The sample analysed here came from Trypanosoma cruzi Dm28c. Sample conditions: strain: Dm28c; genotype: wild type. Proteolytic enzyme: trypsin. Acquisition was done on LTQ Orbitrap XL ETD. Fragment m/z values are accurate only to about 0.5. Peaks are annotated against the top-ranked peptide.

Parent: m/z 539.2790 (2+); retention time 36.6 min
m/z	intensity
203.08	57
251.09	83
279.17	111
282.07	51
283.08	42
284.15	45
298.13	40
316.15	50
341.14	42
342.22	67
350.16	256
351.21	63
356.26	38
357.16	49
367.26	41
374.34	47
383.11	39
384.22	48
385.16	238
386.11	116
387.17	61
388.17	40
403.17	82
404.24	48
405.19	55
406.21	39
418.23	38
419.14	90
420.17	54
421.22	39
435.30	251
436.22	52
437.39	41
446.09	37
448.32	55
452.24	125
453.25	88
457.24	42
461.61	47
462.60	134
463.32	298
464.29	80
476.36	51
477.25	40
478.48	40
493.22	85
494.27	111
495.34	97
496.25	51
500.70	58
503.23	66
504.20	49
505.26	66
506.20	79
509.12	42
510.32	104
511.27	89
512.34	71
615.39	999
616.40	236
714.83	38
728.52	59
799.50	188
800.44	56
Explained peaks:
615.39  y_5+
728.52  y_6+
799.50  y_7+
279.17  b_2+
350.16  b_3+
463.32  b_4+
251.09  a_2+
435.30  a_4+
351.21  b_3+ iso1
464.29  b_4+ iso1
616.40  y_5+ iso1
800.44  y_7+ iso1
First choice: FMAIPQQSR
Confidence: 90%
PTMs: none
Formula: C47H76N14O13S
Monoisotopic mass: 1076.5437 Da
Precursor mass error: -0.2 ppm
Matched intensity: 45%
Bonds covered: 3 of 8
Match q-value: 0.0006
From protein: Enoyl-CoA delta isomerase 1, mitochondrial (TCDM_10529, V5B2L9)
Taxon: Trypanosoma cruzi